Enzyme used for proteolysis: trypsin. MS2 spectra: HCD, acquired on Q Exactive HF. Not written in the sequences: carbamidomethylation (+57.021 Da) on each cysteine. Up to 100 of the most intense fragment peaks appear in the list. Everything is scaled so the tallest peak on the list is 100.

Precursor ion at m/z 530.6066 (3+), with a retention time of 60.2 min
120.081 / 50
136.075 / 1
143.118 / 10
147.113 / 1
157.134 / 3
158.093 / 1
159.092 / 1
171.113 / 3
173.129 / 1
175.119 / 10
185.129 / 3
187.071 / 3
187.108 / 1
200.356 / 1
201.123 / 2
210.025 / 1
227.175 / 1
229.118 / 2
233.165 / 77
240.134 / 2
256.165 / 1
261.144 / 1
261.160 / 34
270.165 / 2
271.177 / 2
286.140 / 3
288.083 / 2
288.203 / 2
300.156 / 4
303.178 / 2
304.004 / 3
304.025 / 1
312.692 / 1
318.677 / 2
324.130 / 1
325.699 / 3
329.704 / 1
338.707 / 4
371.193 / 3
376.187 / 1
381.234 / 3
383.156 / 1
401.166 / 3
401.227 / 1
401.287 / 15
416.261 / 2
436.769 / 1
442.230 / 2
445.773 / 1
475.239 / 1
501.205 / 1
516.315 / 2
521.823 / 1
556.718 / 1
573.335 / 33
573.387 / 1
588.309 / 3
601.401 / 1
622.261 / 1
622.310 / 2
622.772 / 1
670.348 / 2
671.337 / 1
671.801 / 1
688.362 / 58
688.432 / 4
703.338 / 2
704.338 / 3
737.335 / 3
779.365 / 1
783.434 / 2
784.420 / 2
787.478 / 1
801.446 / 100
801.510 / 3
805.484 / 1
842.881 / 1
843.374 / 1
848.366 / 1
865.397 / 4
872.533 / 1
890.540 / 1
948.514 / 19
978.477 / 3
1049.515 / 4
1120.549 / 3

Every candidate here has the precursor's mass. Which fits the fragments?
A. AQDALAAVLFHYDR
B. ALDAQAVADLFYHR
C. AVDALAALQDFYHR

Option C, AVDALAALQDFYHR. Matched fragment ions of the b and y series: 3 for A, 7 for B and 10 for C.

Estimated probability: 99%
Explained peaks: 120.081 is immonium F, 143.118 is a_2, 175.119 is y_1, 865.397 is y_6, 1049.515 is y_8, 1120.549 is y_9, 978.477 is y_7, 171.113 is b_2, 737.335 is y_5, 286.140 is b_3, 622.310 is y_4, 475.239 is y_3, 158.093 is y_1-NH3, 136.075 is immonium Y, 848.366 is y_6-NH3
Probably co-isolated: LFLDGDILR (2+, m/z 531.31): 261.160 is b_2, 288.203 is y_2, 401.287 is y_3, 516.315 is y_4, 573.335 is y_5, 688.362 is y_6, 801.446 is y_7, 948.514 is y_8